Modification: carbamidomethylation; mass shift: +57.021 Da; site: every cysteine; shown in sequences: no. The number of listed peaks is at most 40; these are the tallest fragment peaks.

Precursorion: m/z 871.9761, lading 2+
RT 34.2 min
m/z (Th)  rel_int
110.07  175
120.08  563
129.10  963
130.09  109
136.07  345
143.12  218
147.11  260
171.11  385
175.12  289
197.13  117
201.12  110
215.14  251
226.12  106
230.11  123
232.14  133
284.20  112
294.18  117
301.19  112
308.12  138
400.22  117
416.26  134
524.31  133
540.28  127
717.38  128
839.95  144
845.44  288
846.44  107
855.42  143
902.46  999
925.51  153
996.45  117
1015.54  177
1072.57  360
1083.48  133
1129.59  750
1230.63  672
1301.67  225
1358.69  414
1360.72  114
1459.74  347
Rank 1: AVITGATGGIGGATAEALGR (99%)
Modified residues: none
Elemental formula: C73H127N23O26
Calculated monoisotopic mass: 1741.9323 Da
Precursor mass error: +3.1 ppm
Residues the ladder does not order: A1-V2, G12-A13, T14-E16, A17-L18
Annotated peaks: 143.12 (a2), 171.11 (b2), 175.12 (y1), 197.13 (int(IT-H2O)), 215.14 (int(IT)), 230.11 (int(TGA)), 232.14 (y2), 284.20 (b3), 416.26 (y4), 717.38 (y7), 845.44 (y9), 902.46 (y10), 1015.54 (y11), 1072.57 (y12), 1129.59 (y13), 1230.63 (y14), 1301.67 (y15), 1358.69 (y16), 1459.74 (y17)

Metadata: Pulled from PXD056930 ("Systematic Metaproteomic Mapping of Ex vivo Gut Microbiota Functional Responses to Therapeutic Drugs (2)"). Digestion was done with trypsin. Acquisition details: instrument Orbitrap Exploris 480, fragmentation HCD.